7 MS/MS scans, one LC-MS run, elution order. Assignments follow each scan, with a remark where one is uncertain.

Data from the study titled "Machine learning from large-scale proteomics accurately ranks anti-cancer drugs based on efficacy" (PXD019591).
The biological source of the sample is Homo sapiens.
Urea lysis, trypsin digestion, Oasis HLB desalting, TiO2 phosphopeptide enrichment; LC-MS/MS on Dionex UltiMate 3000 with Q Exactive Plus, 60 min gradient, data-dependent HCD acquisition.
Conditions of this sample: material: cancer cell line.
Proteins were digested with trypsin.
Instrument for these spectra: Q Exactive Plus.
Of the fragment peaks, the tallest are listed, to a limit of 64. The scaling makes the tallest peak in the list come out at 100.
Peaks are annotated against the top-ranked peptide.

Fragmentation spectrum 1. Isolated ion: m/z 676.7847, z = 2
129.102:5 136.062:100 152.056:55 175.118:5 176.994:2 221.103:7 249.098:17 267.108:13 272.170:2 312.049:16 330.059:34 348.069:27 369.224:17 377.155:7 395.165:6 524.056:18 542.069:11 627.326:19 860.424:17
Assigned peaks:
175.118  y1
272.170  y2
369.224  y3
267.108  b2
395.165  b3
860.424  y8-H3PO4
249.098  b2-H2O
377.155  b3-H2O
Possible identities:
- EHQTSAYS(+79.97)PPR 65%
- EHQTS(+79.97)AYSPPR 20%
- EHQT(+79.97)SAYSPPR 10%
The site of the modification is ambiguous.
Protein match: Abscission/NoCut checkpoint regulator (ZFYVE19, Q96K21)
Organism: Homo sapiens

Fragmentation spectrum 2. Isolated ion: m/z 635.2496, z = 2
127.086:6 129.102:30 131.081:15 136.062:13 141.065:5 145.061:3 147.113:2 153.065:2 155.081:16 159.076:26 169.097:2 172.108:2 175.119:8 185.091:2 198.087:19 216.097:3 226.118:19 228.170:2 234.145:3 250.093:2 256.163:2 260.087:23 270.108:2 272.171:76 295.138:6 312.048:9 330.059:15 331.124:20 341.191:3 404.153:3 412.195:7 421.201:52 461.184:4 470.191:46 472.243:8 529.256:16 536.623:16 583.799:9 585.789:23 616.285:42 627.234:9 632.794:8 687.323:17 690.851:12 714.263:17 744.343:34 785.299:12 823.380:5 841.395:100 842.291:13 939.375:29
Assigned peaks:
175.119  y1
272.171  y2
627.234  y5
714.263  y6
785.299  y7
939.375  y9
470.191  y9 2+
159.076  b2
216.097  b3
331.124  b4
341.191  y3-H3PO4
529.256  y5-H3PO4
616.285  y6-H3PO4
687.323  y7-H3PO4
744.343  y8-H3PO4
841.395  y9-H3PO4
421.201  y9-H3PO4 2+
461.184  y9-H2O 2+
141.065  b2-H2O
198.087  b3-H2O
131.081  a2
127.086  int. PG-CO
145.061  int. SG
155.081  int. PG
226.118  int. PGA
260.087  int. SGD
270.108  int. GDP
Possible identities:
- ASGDPGASGMS(+79.97)PR 99%
Calculated monoisotopic mass: 1268.4857 Da
Protein match: Putative RNA-binding protein 15B (RBM15B, Q8NDT2)
Organism: Homo sapiens
Order not fixed by the main ion series: A1-S2, P5-G6, G9-S11

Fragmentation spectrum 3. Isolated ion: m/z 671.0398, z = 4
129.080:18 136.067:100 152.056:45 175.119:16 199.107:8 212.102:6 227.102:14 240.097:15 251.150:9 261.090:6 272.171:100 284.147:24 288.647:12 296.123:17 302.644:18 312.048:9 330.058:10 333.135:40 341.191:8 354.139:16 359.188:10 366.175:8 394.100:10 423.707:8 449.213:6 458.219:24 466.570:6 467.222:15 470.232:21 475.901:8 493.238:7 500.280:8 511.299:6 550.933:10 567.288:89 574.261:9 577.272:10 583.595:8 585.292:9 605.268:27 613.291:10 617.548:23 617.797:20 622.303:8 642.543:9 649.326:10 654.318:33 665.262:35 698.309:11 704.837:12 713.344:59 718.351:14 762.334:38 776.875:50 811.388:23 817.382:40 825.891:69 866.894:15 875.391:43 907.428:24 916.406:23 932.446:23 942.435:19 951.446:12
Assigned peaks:
175.119  y1
272.171  y2
665.262  y5
333.135  y5 2+
341.191  y3-H3PO4
470.232  y4-H3PO4
567.288  y5-H3PO4
284.147  y5-H3PO4 2+
654.318  y6-H3PO4
817.382  y7-H3PO4
776.875  y13-H3PO4 2+
240.097  b2-NH3
354.139  b3-H2O
467.222  b4-H2O
605.268  b5-NH3
302.644  b5-H2O 2+
718.351  b6-NH3
359.188  b6-H2O 2+
423.707  b7-H2O 2+
698.309  b11-NH3 2+
762.334  b12-NH3 2+
875.391  b14-NH3 2+
199.107  int. PE-CO
227.102  int. PE
251.150  int. LH
366.175  int. DLH
394.100  int. ES(+79.97)P
Possible identities:
- QQDLHLES(+79.97)PQRQPEYSPES(+79.97)PR 90%
Calculated monoisotopic mass: 2680.1320 Da
Protein match: Coiled-coil domain-containing protein 86 (CCDC86, Q9H6F5)
Organism: Homo sapiens
Order not fixed by the main ion series: Q1-S16, P17-S19

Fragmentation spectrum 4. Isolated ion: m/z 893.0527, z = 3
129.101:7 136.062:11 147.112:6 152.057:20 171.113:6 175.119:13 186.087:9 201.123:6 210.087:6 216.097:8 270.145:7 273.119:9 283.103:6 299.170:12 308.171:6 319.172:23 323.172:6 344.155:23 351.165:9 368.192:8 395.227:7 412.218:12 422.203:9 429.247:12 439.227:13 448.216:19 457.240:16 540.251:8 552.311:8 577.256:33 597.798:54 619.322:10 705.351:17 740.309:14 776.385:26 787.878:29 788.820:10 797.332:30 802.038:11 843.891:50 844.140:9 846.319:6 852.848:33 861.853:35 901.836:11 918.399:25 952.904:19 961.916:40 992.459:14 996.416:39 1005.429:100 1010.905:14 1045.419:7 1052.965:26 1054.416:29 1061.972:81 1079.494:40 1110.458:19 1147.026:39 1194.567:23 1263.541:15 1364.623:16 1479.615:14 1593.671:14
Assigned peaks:
175.119  y1
319.172  y3
448.216  y4
577.256  y5
705.351  y6
776.385  y7
992.459  y9
1079.494  y10
540.251  y10 2+
846.319  y15 2+
1010.905  y18 2+
1054.416  y19 2+
344.155  b4
457.240  b5
216.097  y4-NH3 2+
1263.541  y12-H3PO4
1479.615  y14-H3PO4
740.309  y14-H3PO4 2+
1593.671  y15-H3PO4
797.332  y15-H3PO4 2+
861.853  y16-H3PO4 2+
901.836  y16-H2O 2+
918.399  y17-H3PO4 2+
961.916  y18-H3PO4 2+
1005.429  y19-H3PO4 2+
1045.419  y19-H2O 2+
1061.972  y20-H3PO4 2+
1147.026  y22-H3PO4 2+
439.227  b5-H2O
552.311  b6-H2O
429.247  a5
171.113  int. GL
186.087  int. QG
201.123  int. LS
273.119  int. SQG
299.170  int. QGL
Possible identities:
- ASQGLLSSIENSES(+79.97)DSSEAKEEGSR 80%
- ASQGLLSSIENS(+79.97)ESDSSEAKEEGSR 15%
The site of the modification is ambiguous.
Protein match: Telomere-associated protein RIF1 (RIF1, Q5UIP0)
Organism: Homo sapiens

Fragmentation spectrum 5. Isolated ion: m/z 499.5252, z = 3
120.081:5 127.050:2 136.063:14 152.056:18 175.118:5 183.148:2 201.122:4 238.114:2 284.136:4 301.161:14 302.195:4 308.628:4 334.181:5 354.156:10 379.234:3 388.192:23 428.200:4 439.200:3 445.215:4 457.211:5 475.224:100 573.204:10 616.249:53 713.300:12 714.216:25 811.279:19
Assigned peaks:
175.118  y1
573.204  y5
714.216  b5
811.279  b6
301.161  y3-H3PO4
388.192  y4-H3PO4
475.224  y5-H3PO4
238.114  y5-H3PO4 2+
354.156  b3-H3PO4
616.249  b5-H3PO4
308.628  b5-H3PO4 2+
713.300  b6-H3PO4
457.211  b8-H3PO4 2+
201.122  int. LS
120.081  immonium F
Possible identities:
- S(+79.97)FHFDPLSSGS(+79.97)R 90%
- S(+79.97)FHFDPLSS(+79.97)GSR 10%
The site of the modification is ambiguous.
Calculated monoisotopic mass: 1495.5534 Da
Protein match: Palmitoyltransferase ZDHHC5 (ZDHHC5, Q9C0B5)
Organism: Homo sapiens
Order not fixed by the main ion series: S1-D5, S8-S11

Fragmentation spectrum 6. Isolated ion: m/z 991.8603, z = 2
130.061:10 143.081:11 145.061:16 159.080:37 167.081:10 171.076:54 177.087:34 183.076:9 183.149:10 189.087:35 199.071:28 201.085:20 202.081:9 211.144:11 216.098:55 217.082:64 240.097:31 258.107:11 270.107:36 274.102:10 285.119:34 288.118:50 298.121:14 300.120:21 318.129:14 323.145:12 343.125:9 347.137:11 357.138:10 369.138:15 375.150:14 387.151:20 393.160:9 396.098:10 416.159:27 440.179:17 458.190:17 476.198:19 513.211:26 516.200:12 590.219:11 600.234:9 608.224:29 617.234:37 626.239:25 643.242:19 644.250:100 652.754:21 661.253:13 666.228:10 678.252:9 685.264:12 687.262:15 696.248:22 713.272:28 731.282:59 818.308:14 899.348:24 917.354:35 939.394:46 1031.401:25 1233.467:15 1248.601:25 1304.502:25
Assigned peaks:
177.087  y2
393.160  y4
145.061  b2
216.098  b3
347.137  b4
288.118  y3-H2O
375.150  y4-H2O
476.198  y5-H2O
416.159  b5-H3PO4
513.211  b6-H3PO4
644.250  b7-H3PO4
731.282  b8-H3PO4
917.354  b9-H3PO4
1031.401  b10-H3PO4
1233.467  b12-H3PO4
1304.502  b13-H3PO4
274.102  int. SDA
300.120  int. TSE-H2O
318.129  int. TSE
396.098  int. MS(+79.97)P
Possible identities:
- SGAMS(+79.97)PMSWNSDASTSEAS 75%
- SGAMSPMS(+79.97)WNSDASTSEAS 20%
The site of the modification is ambiguous.
Protein match: FAS-associated death domain protein (FADD, Q13158)
Organism: Homo sapiens

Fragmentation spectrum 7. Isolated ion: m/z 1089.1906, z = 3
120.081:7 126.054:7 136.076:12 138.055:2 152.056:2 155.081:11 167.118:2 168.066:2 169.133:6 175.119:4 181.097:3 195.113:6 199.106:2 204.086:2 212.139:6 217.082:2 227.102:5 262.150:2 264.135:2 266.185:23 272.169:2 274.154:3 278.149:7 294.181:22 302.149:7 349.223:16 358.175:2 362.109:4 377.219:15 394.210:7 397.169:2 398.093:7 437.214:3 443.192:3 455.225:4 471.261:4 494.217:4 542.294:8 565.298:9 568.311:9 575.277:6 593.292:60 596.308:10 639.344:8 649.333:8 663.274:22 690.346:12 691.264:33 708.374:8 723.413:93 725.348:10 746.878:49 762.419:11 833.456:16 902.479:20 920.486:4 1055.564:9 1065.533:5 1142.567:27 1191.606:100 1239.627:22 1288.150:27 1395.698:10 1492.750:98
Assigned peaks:
175.119  y1
262.150  y2
723.413  y7
1191.606  y12
596.308  y12 2+
1395.698  y14
1492.750  y15
746.878  y15 2+
1142.567  y22 2+
1239.627  y24 2+
1288.150  y25 2+
217.082  b2
398.093  b3
691.264  b6
833.456  y9-H2O
397.169  b4-H3PO4
593.292  b6-H3PO4
690.346  b7-H3PO4
663.274  a6
155.081  int. PG
167.118  int. PP-CO
195.113  int. PP
199.106  int. PE-CO
227.102  int. PE
294.181  int. PPV
302.149  int. PGF
358.175  int. PPY
455.225  int. PPPY
471.261  int. PPYL
542.294  int. PPYLA
568.311  int. PPPYL
639.344  int. PPPYLA
649.333  int. PPPPPY
120.081  immonium F
136.076  immonium Y
Possible identities:
- SET(+79.97)PPVPPPPPYLASYPGFPENGAPGPPISR 80%
- S(+79.97)ETPPVPPPPPYLASYPGFPENGAPGPPISR 10%
The site of the modification is ambiguous.
Protein match: Protein PRRC2A (PRRC2A, P48634)
Organism: Homo sapiens